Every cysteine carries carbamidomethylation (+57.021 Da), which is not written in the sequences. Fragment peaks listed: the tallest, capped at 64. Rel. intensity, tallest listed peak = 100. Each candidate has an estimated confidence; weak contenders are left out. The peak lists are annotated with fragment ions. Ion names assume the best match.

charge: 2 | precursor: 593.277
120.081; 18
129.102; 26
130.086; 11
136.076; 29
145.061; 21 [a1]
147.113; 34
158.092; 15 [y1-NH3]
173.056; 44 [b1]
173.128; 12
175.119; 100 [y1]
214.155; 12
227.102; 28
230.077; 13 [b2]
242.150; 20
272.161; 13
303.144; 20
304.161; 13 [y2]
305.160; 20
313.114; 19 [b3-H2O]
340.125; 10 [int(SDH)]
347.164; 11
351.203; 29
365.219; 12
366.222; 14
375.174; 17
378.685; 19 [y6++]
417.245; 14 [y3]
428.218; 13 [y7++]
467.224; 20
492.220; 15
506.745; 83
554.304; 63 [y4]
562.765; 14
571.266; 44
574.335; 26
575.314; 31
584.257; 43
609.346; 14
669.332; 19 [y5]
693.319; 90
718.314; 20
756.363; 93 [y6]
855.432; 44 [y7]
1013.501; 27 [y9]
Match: [Carbamyl]-EGTVSDHIER - 0.99
Theoretical neutral mass: 1184.5422 Da; Protein: Phosphorylase b kinase regulatory subunit beta (PHKB, Q93100); Species: Homo sapiens; Order not shown by the fragments: none

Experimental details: Sampled organism(s): Homo sapiens. Recorded for this sample: clinical group: histologically normal; time: adult; material: CD4+ T cells; extract: basic reversed-phase peptide fractionation; method: basic reversed-phase fractionation, LTQ Orbitrap Elite; fraction: 03. The proteins had been digested by trypsin. Acquired with HCD fragmentation.